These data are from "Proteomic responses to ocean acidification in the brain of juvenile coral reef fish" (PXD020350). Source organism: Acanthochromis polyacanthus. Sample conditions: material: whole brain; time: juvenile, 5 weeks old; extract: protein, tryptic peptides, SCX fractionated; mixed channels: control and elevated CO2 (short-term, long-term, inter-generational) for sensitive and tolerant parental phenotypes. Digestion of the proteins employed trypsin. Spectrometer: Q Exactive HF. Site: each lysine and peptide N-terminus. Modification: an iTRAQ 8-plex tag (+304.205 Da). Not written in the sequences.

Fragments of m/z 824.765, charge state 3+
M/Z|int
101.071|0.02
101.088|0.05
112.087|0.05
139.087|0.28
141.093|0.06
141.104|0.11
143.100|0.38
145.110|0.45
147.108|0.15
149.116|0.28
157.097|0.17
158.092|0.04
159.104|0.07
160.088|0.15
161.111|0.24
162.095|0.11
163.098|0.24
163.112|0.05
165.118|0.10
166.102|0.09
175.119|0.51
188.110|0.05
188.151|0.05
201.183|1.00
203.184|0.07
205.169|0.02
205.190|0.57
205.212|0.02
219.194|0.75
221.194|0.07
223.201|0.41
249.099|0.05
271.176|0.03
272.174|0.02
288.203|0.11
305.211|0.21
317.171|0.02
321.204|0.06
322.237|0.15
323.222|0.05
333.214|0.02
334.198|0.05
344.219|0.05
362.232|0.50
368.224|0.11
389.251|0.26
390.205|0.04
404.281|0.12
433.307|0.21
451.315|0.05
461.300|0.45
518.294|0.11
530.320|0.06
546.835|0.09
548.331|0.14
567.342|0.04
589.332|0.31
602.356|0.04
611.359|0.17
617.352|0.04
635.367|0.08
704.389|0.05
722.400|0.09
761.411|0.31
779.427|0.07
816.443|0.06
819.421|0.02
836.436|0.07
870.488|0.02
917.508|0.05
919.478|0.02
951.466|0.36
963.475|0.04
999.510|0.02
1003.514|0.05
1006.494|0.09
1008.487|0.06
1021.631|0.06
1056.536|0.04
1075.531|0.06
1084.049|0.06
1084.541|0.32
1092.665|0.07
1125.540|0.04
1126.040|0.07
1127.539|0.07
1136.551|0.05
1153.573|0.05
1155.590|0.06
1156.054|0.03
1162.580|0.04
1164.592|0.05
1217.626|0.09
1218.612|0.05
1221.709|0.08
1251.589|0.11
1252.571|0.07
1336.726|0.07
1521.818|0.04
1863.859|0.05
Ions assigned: Imm-Q (101.071); Imm-R-NH3 (112.087); y1-NH3 (158.092); y1 (175.119); y2-NH3 (271.176); y2 (288.203); tag ion (305.211); b1 (362.232); y3 (389.251); a2 (433.307); b2 (461.300); y4 (518.294); b3-H2O (530.320); y7²⁺ (546.835); b3 (548.331); y5 (589.332); y8-H2O²⁺ (602.356); y8²⁺ (611.359); b4-H2O (617.352); b4 (635.367); b5-H2O (704.389); b5 (722.400); y11²⁺ (761.411); b6 (779.427); b7 (836.436); b8 (951.466); y17²⁺ (1006.494); b9 (1008.487); y6 (1021.631); b17-H2O²⁺ (1084.049); b17-NH3²⁺ (1084.541); y7 (1092.665); b10 (1136.551); y8 (1221.709); b11 (1251.589); y9 (1336.726); y11 (1521.818)
Interpretation: GVSSSGGDGQDEAKAETIR - 0.99
Modifications: only the fixed ones; Elemental formula: C87[13C]14H170N30[15N]2O39; Theoretical neutral mass: 2471.2713 Da; Measured neutral mass: 2471.273 Da; Residues the ladder does not order: none